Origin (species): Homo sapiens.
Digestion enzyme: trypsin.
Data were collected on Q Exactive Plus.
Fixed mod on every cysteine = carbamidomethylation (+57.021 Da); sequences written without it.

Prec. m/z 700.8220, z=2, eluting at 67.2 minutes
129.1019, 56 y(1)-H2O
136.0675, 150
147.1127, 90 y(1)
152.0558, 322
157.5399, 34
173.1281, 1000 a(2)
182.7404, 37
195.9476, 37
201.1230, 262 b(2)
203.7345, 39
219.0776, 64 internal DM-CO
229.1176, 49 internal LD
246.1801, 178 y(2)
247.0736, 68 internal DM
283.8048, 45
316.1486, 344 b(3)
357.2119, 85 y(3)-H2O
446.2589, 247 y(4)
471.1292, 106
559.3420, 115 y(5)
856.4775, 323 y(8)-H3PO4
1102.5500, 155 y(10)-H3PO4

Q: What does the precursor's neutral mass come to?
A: Neutral mass: 1399.629 Da; formula: (m/z − 1.00728) × 2.

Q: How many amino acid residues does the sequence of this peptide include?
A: It contains 12 residues.

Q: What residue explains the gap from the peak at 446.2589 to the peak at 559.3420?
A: Delta = 113.0831; match: leucine or isoleucine (L/I) (residue mass 113.0841).

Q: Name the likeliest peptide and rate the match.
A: {"SLDMDS[Phospho]IIAEVK": 0.99}

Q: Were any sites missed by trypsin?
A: Missed sites: 0.